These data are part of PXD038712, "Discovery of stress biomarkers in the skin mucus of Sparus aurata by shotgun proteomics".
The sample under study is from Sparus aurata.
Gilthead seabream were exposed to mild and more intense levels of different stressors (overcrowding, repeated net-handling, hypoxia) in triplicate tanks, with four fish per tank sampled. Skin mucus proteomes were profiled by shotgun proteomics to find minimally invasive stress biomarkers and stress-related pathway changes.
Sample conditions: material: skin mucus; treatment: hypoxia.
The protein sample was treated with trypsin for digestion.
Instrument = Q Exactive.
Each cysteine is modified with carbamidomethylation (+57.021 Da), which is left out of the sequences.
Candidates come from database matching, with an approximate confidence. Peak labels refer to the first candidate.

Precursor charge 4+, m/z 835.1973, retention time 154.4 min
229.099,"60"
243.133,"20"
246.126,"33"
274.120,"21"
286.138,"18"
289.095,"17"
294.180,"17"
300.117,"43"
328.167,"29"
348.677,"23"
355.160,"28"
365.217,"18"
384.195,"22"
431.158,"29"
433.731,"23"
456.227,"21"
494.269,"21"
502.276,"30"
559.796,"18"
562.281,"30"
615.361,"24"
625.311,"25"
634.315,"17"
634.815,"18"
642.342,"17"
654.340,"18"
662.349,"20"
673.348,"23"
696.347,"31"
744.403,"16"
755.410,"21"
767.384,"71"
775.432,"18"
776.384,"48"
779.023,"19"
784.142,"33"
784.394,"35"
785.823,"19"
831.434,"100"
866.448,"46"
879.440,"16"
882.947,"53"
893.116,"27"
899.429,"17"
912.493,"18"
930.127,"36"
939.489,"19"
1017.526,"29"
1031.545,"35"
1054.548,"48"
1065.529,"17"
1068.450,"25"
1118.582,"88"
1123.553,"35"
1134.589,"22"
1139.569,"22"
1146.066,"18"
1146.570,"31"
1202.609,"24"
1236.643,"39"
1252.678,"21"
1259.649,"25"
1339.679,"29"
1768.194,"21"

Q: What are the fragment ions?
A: 294.18 y2; 365.22 y3; 502.28 y4; 615.36 y5; 744.40 y6; 831.43 y7; 1031.55 y9; 1118.58 y10; 559.80 y10 2+; 494.27 b5; 625.31 b6; 696.35 b7; 348.68 b7 2+; 767.38 b8; 384.20 b8 2+; 866.45 b9; 433.73 b9 2+; 1123.55 b12; 562.28 b12 2+; 1236.64 b13; 882.95 b18 2+; 939.49 b19 2+; 243.13 internal-EL; 274.12 internal-MAA; 286.14 internal-VGE

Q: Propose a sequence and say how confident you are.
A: HGSVIMAAVGEAIGKIDDLTGALSSLSELHAFK 90%

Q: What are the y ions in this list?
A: y2, y3, y4, y5, y6, y7, y9 and y10.

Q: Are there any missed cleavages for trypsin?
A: 1 skipped, after K15.

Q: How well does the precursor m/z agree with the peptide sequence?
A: Calculated m/z: 835.1920; error: +6.4 ppm.

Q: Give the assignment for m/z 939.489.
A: The peak at m/z 939.489 comes from b19 2+, that is, the first 19 residues (HGSVIMAAVGEAIGKIDDL), charge 2+.